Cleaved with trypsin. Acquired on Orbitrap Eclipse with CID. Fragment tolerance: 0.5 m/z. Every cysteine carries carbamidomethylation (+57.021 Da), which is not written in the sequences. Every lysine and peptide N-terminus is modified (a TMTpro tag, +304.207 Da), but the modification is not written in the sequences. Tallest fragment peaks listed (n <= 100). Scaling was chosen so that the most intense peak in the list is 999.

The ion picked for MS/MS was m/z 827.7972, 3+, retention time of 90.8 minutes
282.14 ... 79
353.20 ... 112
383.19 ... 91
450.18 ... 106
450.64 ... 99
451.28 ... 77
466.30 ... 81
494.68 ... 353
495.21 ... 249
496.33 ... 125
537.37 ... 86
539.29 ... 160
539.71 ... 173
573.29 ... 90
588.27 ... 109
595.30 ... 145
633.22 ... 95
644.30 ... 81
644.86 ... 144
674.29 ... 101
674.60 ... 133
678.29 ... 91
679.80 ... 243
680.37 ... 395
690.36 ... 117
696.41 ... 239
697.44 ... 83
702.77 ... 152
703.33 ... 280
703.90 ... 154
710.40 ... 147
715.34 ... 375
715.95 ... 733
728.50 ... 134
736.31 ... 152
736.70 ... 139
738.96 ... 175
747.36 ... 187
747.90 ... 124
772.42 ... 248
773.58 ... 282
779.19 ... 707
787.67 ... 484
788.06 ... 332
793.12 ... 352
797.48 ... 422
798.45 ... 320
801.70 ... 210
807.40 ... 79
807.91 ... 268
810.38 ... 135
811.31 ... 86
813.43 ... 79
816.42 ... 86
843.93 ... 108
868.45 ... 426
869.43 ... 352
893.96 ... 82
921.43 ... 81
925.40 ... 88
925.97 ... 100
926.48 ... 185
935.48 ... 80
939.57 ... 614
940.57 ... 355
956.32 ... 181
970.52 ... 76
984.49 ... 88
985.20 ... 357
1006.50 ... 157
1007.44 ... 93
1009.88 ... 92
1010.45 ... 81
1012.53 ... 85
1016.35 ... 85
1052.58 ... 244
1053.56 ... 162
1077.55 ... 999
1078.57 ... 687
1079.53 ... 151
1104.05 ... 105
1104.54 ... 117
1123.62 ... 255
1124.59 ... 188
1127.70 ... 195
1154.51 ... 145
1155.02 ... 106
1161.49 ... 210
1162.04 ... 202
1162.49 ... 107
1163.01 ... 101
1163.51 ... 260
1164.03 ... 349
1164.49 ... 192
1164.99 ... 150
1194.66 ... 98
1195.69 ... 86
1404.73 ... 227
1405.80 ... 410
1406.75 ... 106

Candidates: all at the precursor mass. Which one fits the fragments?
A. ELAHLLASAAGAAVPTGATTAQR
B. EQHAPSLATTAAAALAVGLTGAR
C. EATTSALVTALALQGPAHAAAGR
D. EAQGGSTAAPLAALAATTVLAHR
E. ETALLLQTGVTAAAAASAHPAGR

Answer: D, EAQGGSTAAPLAALAATTVLAHR. Matched b and y ions stand at 7 for A, 4 for B, 6 for C, 21 for D and 2 for E.

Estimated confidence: almost certain, 99%
Interpreted peaks:
ion	m/z
y3	383.19
y4	496.33
y5	595.30
b11++	644.30
b12++	679.80
b4	690.36
y6	696.41
y6 isotope	697.44
b13++	715.34
b5	747.36
b14++	772.42
y7	797.48
b15++	807.91
b6-H2O	816.42
y8	868.45
b17++	893.96
b7	935.48
y9	939.57
y9 isotope	940.57
b8	1006.50
b8 isotope	1007.44
y10	1052.58
y10 isotope	1053.56
b9	1077.55
b9 isotope	1078.57
y11	1123.62
y11 isotope	1124.59
y12	1194.66
y12 isotope	1195.69
y14	1404.73